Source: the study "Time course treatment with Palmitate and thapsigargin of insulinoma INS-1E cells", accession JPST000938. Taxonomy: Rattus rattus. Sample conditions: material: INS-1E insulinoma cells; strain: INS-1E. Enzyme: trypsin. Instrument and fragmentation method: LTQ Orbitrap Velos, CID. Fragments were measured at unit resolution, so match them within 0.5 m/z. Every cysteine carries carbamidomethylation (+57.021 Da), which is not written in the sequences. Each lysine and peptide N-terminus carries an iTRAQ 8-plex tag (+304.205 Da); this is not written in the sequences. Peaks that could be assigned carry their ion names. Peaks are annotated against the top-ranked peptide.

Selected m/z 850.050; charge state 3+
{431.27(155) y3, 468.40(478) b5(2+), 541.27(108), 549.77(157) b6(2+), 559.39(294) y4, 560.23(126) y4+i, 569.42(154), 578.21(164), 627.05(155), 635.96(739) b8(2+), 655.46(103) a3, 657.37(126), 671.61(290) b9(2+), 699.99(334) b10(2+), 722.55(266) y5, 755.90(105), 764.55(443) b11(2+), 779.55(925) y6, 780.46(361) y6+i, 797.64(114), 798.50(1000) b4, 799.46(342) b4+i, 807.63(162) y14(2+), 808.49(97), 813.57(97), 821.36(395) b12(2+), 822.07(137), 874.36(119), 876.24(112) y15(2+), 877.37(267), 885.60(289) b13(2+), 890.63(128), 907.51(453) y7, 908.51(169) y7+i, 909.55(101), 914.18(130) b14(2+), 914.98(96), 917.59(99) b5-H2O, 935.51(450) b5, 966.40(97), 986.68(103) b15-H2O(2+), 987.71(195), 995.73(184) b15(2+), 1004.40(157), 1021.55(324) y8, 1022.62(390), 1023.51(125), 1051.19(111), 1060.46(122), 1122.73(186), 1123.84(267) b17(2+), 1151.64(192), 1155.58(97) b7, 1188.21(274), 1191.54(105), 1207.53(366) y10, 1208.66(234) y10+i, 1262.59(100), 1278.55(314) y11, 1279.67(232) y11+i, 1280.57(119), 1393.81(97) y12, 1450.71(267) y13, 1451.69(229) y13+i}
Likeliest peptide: TNYDHYGDAGENQGYQQQR (confidence 0.99)
Modifications: only the fixed ones | Molecular formula: C100[13C]7H154N33[15N]O39 | Monoisotopic mass: 2547.1318 Da | Intensity explained: 73% | Bond coverage: 14 of 18